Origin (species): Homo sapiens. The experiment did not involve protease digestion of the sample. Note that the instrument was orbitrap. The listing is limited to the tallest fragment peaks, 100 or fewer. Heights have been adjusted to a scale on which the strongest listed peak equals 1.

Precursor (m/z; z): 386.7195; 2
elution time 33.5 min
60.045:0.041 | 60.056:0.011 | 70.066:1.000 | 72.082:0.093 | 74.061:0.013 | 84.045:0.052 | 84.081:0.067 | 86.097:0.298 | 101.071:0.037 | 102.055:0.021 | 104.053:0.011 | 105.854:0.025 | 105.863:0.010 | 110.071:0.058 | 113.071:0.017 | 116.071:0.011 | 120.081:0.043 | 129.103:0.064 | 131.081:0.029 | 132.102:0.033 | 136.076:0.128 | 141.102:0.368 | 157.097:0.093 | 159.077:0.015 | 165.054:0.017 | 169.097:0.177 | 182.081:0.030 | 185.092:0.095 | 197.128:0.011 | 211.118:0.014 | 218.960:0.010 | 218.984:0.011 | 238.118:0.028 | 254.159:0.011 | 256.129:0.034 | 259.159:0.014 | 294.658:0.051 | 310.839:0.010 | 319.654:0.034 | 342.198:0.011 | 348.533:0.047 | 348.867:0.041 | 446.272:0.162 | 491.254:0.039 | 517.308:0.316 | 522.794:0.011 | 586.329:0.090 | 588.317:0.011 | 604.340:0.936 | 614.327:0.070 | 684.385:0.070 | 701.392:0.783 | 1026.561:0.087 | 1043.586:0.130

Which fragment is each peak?
P immonium (70.066) | y6 (604.340) | y7 (701.392) | a2 (141.102) | y5 (517.308) | L/I immonium (86.097) | b2 (169.097) | y4 (446.272) | internal PS (185.092) | internal PS-CO (157.097) | y6-H2O (586.329) | S immonium (60.045) | b3 (256.129) | y1 (132.102) | internal SA-CO (131.081) | b3-H2O (238.118) | internal SA (159.077) | y5 2+ (259.159) | y7-H2O 2+ (342.198)

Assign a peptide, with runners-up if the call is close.
APSAARSL
Confidence: high